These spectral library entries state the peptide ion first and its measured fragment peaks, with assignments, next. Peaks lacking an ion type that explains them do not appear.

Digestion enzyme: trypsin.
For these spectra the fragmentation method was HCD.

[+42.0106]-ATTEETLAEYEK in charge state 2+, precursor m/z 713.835
639.298 1000 y5
982.471 937 y8
298.139 798 b3-H2O
853.431 671 y7
439.219 589 y3
1111.517 527 y9
568.263 485 y4
752.381 437 y6
427.180 422 b4-H2O
147.113 417 y1
136.076 341 imm. Y
129.102 330 y1-H2O
197.092 286 b2-H2O
276.155 257 y2
964.465 252 y8-H2O
657.272 252 b6-H2O
130.086 243 y1-NH3
185.092 232 int TT-H2O
1212.553 220 y10
215.139 219 int TL
445.193 215 b4
203.104 213 int TT
231.097 189 int TE
213.087 173 int TE-H2O
1093.495 166 y9-H2O
770.356 165 b7-H2O
215.103 162 b2
258.145 162 y2-H2O
316.151 153 b3
342.130 150 int TEE-H2O
360.140 144 int TEE
175.107 127 int TT-CO
Assignment confidence: firm, 99%

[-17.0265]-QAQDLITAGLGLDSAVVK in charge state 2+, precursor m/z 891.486
426.161 1000 b4
539.246 496 b5
1130.643 465 y12
958.557 329 y10
788.453 232 y8
511.249 205 a5
1243.723 181 y13
1029.595 165 y11
652.322 140 b6
311.135 117 b3
806.403 89 b8-H2O
881.431 83 b9
503.321 79 y5
147.113 48 y1
753.373 44 b7
901.524 43 y9
246.181 43 y2
735.371 40 b7-H2O
129.102 39 y1-H2O
244.093 37 int QD
242.150 32 int AGL
634.326 28 b6-H2O
Assignment confidence: firm, 99%